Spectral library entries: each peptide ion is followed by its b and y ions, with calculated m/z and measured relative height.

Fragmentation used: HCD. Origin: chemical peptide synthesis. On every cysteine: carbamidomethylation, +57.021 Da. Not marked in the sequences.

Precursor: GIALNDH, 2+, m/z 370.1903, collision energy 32
<peaks>
mz:156.0768, int:100, assignment:y1;
mz:171.1128, int:33, assignment:b2;
mz:242.1499, int:6, assignment:b3;
mz:271.1037, int:47, assignment:y2;
mz:385.1466, int:42, assignment:y3;
mz:498.2307, int:22, assignment:y4;
mz:569.2678, int:49, assignment:y5
</peaks>

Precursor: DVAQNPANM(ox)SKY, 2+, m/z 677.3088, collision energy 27
<peaks>
mz:182.0812, int:3, assignment:y1;
mz:215.1026, int:43, assignment:b2;
mz:286.1397, int:17, assignment:b3;
mz:310.1761, int:6, assignment:y2;
mz:397.2082, int:6, assignment:y3;
mz:413.6918, int:5, assignment:y7(2+);
mz:414.1983, int:14, assignment:b4;
mz:470.7133, int:4, assignment:y8(2+);
mz:528.2413, int:17, assignment:b5;
mz:534.7426, int:7, assignment:y9(2+);
mz:544.2436, int:10, assignment:y4;
mz:570.2611, int:11, assignment:y10(2+);
mz:625.2940, int:3, assignment:b6;
mz:658.2865, int:14, assignment:y5;
mz:696.3311, int:2, assignment:b7;
mz:729.3236, int:6, assignment:y6;
mz:810.3741, int:1, assignment:b8;
mz:826.3763, int:100, assignment:y7;
mz:940.4193, int:52, assignment:y8;
mz:957.4095, int:3, assignment:b9;
mz:1044.4415, int:2, assignment:b10;
mz:1068.4779, int:10, assignment:y9;
mz:1139.5150, int:16, assignment:y10
</peaks>

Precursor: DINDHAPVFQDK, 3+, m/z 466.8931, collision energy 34
<peaks>
mz:147.1128, int:22, assignment:y1;
mz:229.1183, int:17, assignment:b2;
mz:262.1397, int:49, assignment:y2;
mz:269.1370, int:3, assignment:y4(2+);
mz:298.1272, int:2, assignment:b5(2+);
mz:367.1976, int:15, assignment:y6(2+);
mz:390.1983, int:23, assignment:y3;
mz:458.1881, int:1, assignment:b4;
mz:471.2456, int:29, assignment:y8(2+);
mz:528.7591, int:10, assignment:y9(2+);
mz:537.2667, int:73, assignment:y4;
mz:585.7805, int:34, assignment:y10(2+);
mz:595.2471, int:10, assignment:b5;
mz:636.3351, int:16, assignment:y5;
mz:642.3226, int:1, assignment:y11(2+);
mz:666.2842, int:16, assignment:b6;
mz:733.3879, int:100, assignment:y6;
mz:763.3369, int:2, assignment:b7;
mz:804.4250, int:35, assignment:y7;
mz:862.4053, int:1, assignment:b8;
mz:941.4839, int:5, assignment:y8
</peaks>

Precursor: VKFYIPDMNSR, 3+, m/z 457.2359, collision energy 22
<peaks>
mz:175.1190, int:2, assignment:y1;
mz:228.1707, int:3, assignment:b2;
mz:254.1208, int:2, assignment:y4(2+);
mz:262.1510, int:2, assignment:y2;
mz:326.1969, int:2, assignment:b5(2+);
mz:360.1607, int:100, assignment:y6(2+);
mz:376.1939, int:10, assignment:y3;
mz:416.7027, int:3, assignment:y7(2+);
mz:432.2367, int:1, assignment:b7(2+);
mz:507.2344, int:16, assignment:y4;
mz:538.3024, int:14, assignment:b4;
mz:622.2614, int:19, assignment:y5;
mz:635.8161, int:3, assignment:y10(2+);
mz:651.3865, int:20, assignment:b5;
mz:719.3141, int:49, assignment:y6;
mz:863.4662, int:4, assignment:b7
</peaks>

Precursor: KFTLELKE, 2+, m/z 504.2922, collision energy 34
<peaks>
mz:148.0604, int:38, assignment:y1;
mz:276.1554, int:95, assignment:y2;
mz:377.2183, int:10, assignment:b3;
mz:389.2395, int:52, assignment:y3;
mz:490.3024, int:10, assignment:b4;
mz:518.2820, int:24, assignment:y4;
mz:619.3450, int:33, assignment:b5;
mz:631.3661, int:19, assignment:y5;
mz:732.4291, int:100, assignment:b6;
mz:860.5240, int:5, assignment:b7;
mz:879.4822, int:48, assignment:y7
</peaks>

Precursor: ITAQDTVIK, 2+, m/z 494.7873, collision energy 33
<peaks>
mz:147.1128, int:20, assignment:y1;
mz:215.1390, int:30, assignment:b2;
mz:260.1969, int:16, assignment:y2;
mz:352.2029, int:2, assignment:y6(2+);
mz:359.2653, int:9, assignment:y3;
mz:387.7214, int:3, assignment:y7(2+);
mz:438.2453, int:3, assignment:y8(2+);
mz:460.3130, int:19, assignment:y4;
mz:529.2617, int:2, assignment:b5;
mz:575.3399, int:22, assignment:y5;
mz:703.3985, int:31, assignment:y6;
mz:729.3777, int:3, assignment:b7;
mz:774.4356, int:100, assignment:y7;
mz:875.4833, int:81, assignment:y8
</peaks>